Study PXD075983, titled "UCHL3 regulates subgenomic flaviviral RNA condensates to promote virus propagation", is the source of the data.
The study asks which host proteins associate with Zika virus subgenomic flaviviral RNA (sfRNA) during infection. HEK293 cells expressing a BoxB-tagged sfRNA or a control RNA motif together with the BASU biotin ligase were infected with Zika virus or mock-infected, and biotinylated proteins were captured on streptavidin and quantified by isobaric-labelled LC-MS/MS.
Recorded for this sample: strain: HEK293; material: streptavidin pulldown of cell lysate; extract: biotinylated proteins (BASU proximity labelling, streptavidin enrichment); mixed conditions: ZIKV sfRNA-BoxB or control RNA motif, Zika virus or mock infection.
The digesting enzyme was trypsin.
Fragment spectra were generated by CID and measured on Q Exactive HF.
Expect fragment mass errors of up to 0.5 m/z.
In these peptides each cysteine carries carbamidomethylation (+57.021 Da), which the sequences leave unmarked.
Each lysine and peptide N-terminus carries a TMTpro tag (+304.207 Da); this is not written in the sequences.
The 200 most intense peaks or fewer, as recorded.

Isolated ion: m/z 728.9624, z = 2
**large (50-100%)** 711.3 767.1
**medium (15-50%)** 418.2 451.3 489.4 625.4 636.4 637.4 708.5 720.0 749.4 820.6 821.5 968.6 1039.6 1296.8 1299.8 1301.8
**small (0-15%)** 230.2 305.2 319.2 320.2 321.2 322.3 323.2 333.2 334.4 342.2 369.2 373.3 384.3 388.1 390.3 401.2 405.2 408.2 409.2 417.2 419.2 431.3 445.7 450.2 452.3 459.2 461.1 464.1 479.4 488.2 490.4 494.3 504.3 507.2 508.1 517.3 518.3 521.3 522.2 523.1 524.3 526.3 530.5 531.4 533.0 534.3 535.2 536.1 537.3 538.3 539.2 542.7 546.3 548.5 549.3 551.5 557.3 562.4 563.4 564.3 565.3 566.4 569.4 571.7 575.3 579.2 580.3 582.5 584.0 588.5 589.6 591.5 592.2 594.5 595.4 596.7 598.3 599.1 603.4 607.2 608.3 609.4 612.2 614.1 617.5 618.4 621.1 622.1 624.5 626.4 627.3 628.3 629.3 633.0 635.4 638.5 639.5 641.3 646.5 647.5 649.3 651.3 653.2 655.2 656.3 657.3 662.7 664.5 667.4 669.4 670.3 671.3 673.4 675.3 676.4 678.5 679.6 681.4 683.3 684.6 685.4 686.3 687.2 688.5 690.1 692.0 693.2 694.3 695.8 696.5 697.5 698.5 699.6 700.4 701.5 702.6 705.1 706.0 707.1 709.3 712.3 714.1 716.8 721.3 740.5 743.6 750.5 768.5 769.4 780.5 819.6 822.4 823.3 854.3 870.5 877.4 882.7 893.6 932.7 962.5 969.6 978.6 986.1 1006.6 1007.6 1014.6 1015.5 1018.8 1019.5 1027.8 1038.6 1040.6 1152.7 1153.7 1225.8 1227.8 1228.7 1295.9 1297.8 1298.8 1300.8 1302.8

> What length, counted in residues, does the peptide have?
The peptide is 7 residues long.

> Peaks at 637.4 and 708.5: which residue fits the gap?
For a gap of 71.1, the match is alanine (A), with residue mass 71.0.

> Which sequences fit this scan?
IAFIAWK (near certain, 99%)

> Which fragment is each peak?
390.3 (a1), 418.2 (b1), 419.2 (b1 isotope), 451.3 (y1), 452.3 (y1 isotope), 489.4 (b2), 490.4 (b2 isotope), 636.4 (b3), 637.4 (y2), 638.5 (y2 isotope), 708.5 (y3), 709.3 (y3 isotope), 720.0 (precursor-H2O²⁺), 749.4 (b4), 750.5 (b4 isotope), 820.6 (b5), 821.5 (y4), 822.4 (y4 isotope), 968.6 (y5), 969.6 (y5 isotope), 978.6 (a6), 1006.6 (b6), 1007.6 (b6 isotope), 1039.6 (y6), 1040.6 (y6 isotope)